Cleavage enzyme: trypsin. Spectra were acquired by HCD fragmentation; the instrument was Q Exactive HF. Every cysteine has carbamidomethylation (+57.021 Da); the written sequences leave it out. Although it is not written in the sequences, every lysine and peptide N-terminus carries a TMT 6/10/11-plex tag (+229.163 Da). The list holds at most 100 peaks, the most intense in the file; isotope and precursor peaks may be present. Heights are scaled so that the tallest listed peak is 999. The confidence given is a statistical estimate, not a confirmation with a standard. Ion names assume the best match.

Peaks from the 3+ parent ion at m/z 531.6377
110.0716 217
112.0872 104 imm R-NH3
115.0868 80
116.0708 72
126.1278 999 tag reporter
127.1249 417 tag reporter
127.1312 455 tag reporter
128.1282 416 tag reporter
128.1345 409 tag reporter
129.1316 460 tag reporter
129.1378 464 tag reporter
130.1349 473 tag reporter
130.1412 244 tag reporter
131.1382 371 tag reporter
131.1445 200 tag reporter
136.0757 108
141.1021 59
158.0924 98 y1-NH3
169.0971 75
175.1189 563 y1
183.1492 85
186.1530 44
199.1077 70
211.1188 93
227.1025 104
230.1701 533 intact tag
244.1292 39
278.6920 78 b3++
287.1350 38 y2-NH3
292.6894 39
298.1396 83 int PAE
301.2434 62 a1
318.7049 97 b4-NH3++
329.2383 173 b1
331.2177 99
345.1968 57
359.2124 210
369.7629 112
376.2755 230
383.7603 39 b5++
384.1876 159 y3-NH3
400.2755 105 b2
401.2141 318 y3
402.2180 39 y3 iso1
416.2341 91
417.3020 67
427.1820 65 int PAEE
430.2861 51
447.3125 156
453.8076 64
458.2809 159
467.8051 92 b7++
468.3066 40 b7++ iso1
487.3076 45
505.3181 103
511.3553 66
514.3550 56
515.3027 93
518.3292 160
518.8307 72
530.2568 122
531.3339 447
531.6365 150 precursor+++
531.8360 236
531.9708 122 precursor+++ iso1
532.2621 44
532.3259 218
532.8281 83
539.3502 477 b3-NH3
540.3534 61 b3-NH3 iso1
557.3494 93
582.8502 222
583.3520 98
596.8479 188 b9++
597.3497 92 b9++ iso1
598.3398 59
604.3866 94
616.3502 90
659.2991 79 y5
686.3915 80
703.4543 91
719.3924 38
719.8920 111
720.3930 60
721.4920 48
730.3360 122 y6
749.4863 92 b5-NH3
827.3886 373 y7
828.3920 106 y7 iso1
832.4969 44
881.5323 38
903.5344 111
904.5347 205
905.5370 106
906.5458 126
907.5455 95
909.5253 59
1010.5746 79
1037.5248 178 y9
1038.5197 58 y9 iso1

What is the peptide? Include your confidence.
#1 VARPLPAEEPER (99%)

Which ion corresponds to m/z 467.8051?
That peak, m/z 467.8051, is b7++: the first 7 residues (VARPLPA), charge 2+.

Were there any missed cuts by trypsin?
None were missed.

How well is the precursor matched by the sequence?
Theory gives m/z 531.6368; the error is then +1.7 ppm.

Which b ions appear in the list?
b1, b2, b3, b5, b7 and b9.